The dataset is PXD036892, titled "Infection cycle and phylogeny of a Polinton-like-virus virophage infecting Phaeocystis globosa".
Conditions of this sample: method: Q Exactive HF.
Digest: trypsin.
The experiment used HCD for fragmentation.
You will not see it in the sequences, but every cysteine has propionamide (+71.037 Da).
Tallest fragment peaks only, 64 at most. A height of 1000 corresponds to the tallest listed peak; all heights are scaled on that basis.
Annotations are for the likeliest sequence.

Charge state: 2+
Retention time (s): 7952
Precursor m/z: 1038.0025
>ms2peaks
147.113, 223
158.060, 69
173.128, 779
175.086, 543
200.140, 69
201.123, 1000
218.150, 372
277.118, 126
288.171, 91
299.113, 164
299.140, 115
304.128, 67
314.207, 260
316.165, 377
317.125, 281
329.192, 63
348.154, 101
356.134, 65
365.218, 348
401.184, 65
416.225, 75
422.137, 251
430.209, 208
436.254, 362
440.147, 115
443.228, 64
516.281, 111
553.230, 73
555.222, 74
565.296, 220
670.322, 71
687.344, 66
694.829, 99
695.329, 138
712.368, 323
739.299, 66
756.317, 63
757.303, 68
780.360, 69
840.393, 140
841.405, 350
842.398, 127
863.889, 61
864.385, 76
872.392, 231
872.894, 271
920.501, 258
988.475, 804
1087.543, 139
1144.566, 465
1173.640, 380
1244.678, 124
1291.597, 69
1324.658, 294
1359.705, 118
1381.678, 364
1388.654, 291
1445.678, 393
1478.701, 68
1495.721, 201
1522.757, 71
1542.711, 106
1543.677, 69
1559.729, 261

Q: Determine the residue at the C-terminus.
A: K, that is, lysine.

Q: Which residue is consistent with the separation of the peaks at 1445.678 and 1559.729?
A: The gap amounts to 114.051; the matching residue is asparagine (N) at residue mass 114.043.

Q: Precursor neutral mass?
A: In daltons, 2073.990, from (m/z − 1.00728) × 2.

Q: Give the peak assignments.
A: 147.113 is y1 +K | 218.150 is y2 +A | 365.218 is y3 +F | 436.254 is y4 +A | 565.296 is y5 +E | 712.368 is y6 +F | 841.405 is y7 +E | 1144.566 is y10 +GVF | 1291.597 is y11 +M(ox) | 1388.654 is y12 +P | 694.829 is y12++ | 1445.678 is y13 +G | 1559.729 is y14 +N | 780.360 is y14++ | 201.123 is b2 +TV | 314.207 is b3 +I | 516.281 is b4 +W(ox) | 687.344 is b6 +NG | 200.140 is y2-H2O | 1324.658 is y12-CH4SO | 1381.678 is y13-CH4SO | 1495.721 is y14-CH4SO | 872.392 is y15-H2O++ | 872.894 is y15-NH3++ | 670.322 is b6-NH3 | 173.128 is a2 | 277.118 is internal-FE | 288.171 is internal-IW(ox)-CO | 316.165 is internal-IW(ox) | 317.125 is internal-W(ox)N | 348.154 is internal-FEA | 401.184 is internal-PM(ox)GV | 430.209 is internal-IW(ox)N | 553.230 is internal-FEFE | 695.329 is y12++ 13C

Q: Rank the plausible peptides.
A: TVIW(ox)NGPM(ox)GVFEFEAFAK
Confidence in the match: probable

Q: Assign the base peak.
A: That peak, m/z 201.123, is b2: the first 2 residues (TV), charge 1+.

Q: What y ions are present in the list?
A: y1, y2, y3, y4, y5, y6, y7, y10, y11, y12, y13 and y14.

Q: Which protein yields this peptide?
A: Phosphoglycerate kinase (PANT1444_LOCUS16923, A0A7S0F4H3, Phaeocystis antarctica), residues 351 to 368.

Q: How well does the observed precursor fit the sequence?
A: Since the calculated m/z is 1038.0008, the error works out to +1.7 ppm.